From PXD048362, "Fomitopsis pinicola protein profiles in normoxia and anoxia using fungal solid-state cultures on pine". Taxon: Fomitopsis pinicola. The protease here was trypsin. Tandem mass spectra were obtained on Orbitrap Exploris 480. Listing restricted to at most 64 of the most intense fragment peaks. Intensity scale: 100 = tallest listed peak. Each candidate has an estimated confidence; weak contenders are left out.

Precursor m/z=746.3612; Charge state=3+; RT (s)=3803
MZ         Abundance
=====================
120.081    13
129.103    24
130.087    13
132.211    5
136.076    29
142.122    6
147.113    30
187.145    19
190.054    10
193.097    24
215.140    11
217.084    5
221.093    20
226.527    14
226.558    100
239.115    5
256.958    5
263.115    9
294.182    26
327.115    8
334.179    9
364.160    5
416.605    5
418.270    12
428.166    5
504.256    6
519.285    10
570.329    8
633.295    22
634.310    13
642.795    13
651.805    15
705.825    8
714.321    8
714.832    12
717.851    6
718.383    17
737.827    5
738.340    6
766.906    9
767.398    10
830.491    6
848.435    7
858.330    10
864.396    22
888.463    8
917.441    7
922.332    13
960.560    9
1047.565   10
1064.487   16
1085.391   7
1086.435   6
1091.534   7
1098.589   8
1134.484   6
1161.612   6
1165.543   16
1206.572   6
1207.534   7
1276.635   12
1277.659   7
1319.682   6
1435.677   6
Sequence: GYLANNGIDLDNITEDTRDK (99%)
PTMs: none
Elemental formula: C93H149N27O37
Theoretical neutral mass: 2236.0608 Da
Precursor error: +0.4 ppm
Share of listed intensity explained: 32%
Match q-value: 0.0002
Source protein: Uncharacterized protein (FOMPIDRAFT_1132135, S8DQM1)
Location: 264-283
Neutral mass: 2236.062 Da
Fragment annotation: 129.103 y1-H2O+, 130.087 y1-NH3+, 136.076 imm Y, 147.113 y1+, 193.097 a2+, 221.093 b2+, 334.179 b3+, 519.285 y4+, 633.295 b6+, 634.310 y5+, 651.805 y11-NH3++, 717.851 y12++, 864.396 y7+, 1091.534 y9+, 1206.572 y10+